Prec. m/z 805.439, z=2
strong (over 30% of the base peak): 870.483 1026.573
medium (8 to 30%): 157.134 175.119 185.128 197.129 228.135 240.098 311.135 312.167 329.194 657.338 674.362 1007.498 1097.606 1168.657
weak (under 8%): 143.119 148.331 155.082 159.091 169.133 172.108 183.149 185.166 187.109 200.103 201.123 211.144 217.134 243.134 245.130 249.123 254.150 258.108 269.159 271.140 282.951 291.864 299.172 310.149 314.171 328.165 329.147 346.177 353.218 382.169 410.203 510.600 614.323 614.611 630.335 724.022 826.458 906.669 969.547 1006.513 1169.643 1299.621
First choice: ALEQAAGVPVPFTPGR - 99%
Modified residues: none
Chemical formula: C73H116N20O21
Theoretical neutral mass: 1608.8624 Da
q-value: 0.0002
Protein match: Catalase-peroxidase (katG, A0A175WC99)
Protein positions: 558-573
Observed mass: 1608.863 Da
Order not fixed by the main ion series: A1-L2, P9-V10, P11-T13, P14-G15
Assigned peaks: 175.12 -> y1 | 329.19 -> y3 | 674.36 -> y6 | 870.48 -> y8 | 969.55 -> y9 | 1026.57 -> y10 | 1097.61 -> y11 | 1168.66 -> y12 | 185.13 -> b2 | 314.17 -> b3 | 312.17 -> y3-NH3 | 657.34 -> y6-NH3 | 157.13 -> a2 | 155.08 -> internal-PG | 169.13 -> internal-VP-CO | 172.11 -> internal-QA-CO | 197.13 -> internal-VP | 200.10 -> internal-QA | 217.13 -> internal-PF-CO | 228.14 -> internal-AGV | 240.10 -> internal-EQ-H2O | 243.13 -> internal-LE | 245.13 -> internal-PF | 249.12 -> internal-FT | 254.15 -> internal-GVP | 258.11 -> internal-EQ | 271.14 -> internal-QAA | 299.17 -> internal-AAGV | 311.14 -> internal-EQA-H2O | 328.17 -> internal-PFT-H2O | 329.15 -> internal-EQA | 346.18 -> internal-PFT | 353.22 -> internal-GVPV

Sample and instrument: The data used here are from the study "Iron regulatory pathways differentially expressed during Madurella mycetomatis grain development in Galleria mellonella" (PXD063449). Source organism: Madurella mycetomatis. Experimental condition: strain: MM55; material: mycelia; treatment: iron limitation; time: 7 days; medium: iron-deplete yeast nitrogen base with glucose and glutamine, pH 6.5; extract: SDS lysate, FASP tryptic digest. Digestion protease: trypsin. Data were collected with HCD fragmentation on Q Exactive.